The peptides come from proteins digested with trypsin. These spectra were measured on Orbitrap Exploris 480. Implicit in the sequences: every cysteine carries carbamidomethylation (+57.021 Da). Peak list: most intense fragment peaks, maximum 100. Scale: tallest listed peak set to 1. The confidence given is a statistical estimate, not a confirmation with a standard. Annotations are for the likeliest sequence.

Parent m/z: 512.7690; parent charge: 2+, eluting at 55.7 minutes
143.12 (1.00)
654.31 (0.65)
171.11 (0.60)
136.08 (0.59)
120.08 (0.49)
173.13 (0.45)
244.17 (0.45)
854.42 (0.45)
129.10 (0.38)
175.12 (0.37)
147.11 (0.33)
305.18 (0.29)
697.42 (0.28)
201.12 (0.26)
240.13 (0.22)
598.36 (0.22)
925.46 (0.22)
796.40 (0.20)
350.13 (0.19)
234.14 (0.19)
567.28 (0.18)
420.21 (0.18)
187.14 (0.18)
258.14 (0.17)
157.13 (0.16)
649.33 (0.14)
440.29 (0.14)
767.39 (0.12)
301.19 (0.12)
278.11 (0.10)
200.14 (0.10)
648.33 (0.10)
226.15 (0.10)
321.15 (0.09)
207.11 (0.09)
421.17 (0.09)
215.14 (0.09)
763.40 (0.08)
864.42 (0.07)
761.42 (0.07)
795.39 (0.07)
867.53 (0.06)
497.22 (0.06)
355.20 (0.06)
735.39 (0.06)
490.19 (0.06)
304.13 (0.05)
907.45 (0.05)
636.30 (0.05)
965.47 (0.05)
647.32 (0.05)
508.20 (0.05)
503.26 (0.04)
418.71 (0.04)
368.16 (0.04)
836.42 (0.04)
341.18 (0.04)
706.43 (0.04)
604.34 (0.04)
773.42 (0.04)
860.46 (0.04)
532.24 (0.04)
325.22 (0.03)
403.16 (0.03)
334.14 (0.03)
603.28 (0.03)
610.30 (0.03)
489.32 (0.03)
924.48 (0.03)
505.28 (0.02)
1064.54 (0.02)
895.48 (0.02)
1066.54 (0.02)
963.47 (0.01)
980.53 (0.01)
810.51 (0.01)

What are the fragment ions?
y1 +K 147.11, y2 +S 234.14, y3 +A 305.18, y4 +D 420.21, y5 +F 567.28, y6 +S 654.31, y7 +I 767.39, y8 +S 854.42, y9 +A 925.46, b2 +VA 171.11, b3 +S 258.14, y1-H2O 129.10, y6-H2O 636.30, y8-H2O 836.42, y8-H2O^2 418.71, y9-H2O 907.45, b3-H2O 240.13, a2 143.12, internal-SI-CO 173.13, internal-SI 201.12, internal-FDA 334.14, internal-SFD 350.13, internal-SFDA 421.17, imm(F) 120.08

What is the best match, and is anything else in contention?
VASISFDASK, probability 99%
Probably co-isolated: TLQEVTEMDSVKR (3+, m/z 512.60): y1 175.12, b2 215.14, y4 489.32, y5 604.34, y6 735.39, y7 864.42, y8 965.47, y9 1064.54